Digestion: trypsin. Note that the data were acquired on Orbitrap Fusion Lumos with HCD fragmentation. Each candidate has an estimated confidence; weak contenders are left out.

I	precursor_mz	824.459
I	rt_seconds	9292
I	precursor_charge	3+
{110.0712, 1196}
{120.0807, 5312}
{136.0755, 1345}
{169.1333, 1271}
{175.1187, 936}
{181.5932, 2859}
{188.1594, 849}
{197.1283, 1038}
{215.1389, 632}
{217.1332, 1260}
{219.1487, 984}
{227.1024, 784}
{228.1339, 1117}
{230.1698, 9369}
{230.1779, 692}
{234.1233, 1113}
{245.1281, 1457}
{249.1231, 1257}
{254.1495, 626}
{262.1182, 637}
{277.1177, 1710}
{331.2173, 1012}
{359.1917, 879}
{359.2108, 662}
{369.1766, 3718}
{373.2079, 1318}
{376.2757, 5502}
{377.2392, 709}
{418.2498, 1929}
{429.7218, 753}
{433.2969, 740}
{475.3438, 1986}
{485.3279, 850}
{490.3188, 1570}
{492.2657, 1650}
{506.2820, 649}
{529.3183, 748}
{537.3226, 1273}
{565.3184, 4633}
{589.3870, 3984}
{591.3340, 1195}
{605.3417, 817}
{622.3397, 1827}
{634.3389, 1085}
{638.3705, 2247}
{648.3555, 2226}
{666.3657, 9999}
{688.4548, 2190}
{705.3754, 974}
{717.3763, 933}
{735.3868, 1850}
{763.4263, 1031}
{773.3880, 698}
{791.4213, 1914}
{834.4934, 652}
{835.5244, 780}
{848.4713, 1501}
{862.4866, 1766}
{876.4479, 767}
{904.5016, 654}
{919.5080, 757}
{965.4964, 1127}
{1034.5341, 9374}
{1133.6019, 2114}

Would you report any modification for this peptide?
Yes, this peptide carries a TMT 6/10/11-plex tag on the N-terminus and a TMT 6/10/11-plex tag on K18.

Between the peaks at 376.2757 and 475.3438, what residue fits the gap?
The two peaks differ by 99.0681; this matches valine (V), residue mass 99.0684.

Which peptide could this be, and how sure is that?
(tmt)-TSFTPVGDVFELNFVNVK(tmt) (99%)

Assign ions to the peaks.
mz,ion
120.0807,Imm-F
169.1333,int(PV-CO)
197.1283,int(PV)
228.1339,int(LN)
230.1698,whole tag
234.1233,int(NF-CO)
249.1231,int(FT)
254.1495,int(PVG)
262.1182,int(NF)
277.1177,int(FE)
331.2173,b1
369.1766,int(PVGD)
376.2757,y1
418.2498,b2
475.3438,y2
537.3226,a3
565.3184,b3
589.3870,y3
638.3705,a4
648.3555,b4-H2O
666.3657,b4
688.4548,y4
834.4934,a6
835.5244,y5
862.4866,b6
919.5080,b7
1034.5341,b8
1133.6019,b9